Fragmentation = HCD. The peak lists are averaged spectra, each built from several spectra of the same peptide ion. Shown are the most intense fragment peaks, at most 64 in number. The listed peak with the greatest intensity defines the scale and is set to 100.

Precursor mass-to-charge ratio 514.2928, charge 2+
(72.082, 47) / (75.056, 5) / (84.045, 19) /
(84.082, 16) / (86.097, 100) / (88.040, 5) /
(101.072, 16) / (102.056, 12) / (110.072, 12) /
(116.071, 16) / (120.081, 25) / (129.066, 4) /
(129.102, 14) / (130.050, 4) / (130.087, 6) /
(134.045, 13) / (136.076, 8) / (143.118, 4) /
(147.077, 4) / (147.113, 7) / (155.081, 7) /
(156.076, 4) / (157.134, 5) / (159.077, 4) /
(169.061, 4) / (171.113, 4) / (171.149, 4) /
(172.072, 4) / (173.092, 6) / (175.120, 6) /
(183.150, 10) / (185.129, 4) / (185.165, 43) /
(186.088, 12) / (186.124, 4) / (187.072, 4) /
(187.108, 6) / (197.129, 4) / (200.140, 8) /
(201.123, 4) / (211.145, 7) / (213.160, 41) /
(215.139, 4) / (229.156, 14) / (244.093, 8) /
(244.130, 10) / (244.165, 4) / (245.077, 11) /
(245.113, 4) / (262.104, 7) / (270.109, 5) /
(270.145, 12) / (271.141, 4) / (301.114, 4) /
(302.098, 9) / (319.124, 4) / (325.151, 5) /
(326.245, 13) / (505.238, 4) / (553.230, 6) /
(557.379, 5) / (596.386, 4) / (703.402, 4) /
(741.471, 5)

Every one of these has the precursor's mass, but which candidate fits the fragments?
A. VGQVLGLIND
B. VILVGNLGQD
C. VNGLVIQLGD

B
Count the b and y ions that match: 1 for A, 5 for B and 3 for C.

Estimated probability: 0.99
Matched peaks: imm(L/I) 86.097 | imm(V) 72.082 | a2+ 185.165 | b2+ 213.160 | imm(Q-NH3) 84.045 | imm(Q) 101.072 | y1+ 134.045 | b3+ 326.245 | internal GQ 186.088 | y2-NH3+ 245.077 | y3-NH3+ 302.098 | y2-H2O+ 244.093 | y2+ 262.104 | imm(D) 88.040 | internal LG-CO 143.118 | internal VGN 271.141 | internal GN 172.072 | internal LG 171.113 | y3-H2O+ 301.114 | y3+ 319.124